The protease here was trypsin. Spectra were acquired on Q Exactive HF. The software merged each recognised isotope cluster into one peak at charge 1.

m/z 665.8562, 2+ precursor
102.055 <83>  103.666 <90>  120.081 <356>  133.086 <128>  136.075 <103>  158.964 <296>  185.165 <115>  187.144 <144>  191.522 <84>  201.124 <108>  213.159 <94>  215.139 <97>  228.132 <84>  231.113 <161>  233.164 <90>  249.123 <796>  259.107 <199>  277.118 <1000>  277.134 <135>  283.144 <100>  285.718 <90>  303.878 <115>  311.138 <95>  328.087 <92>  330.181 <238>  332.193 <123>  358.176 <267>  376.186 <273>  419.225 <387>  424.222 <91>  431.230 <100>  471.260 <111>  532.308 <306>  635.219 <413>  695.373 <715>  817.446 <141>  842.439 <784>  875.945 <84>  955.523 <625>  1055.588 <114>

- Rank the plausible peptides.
  EFVLFYLSNAK - almost certain, 99%

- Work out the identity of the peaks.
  {"102.06": "a1", "120.08": "Imm-F", "136.08": "Imm-Y", "185.17": "internal-VL-CO", "201.12": "y2-NH3", "213.16": "internal-VL", "249.12": "a2", "259.11": "b2-H2O", "277.12": "b2", "283.14": "internal-FY-CO", "311.14": "internal-FY", "332.19": "y3", "358.18": "b3-H2O", "376.19": "b3", "419.23": "y4", "424.22": "internal-LFY", "471.26": "b4-H2O", "532.31": "y5", "695.37": "y6", "842.44": "y7", "955.52": "y8"}

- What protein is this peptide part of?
  ABC-type phosphate transport system, periplasmic component (sphX, A0A2K5ATA2), residues 306 to 316.

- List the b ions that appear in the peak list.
  b2 and b3.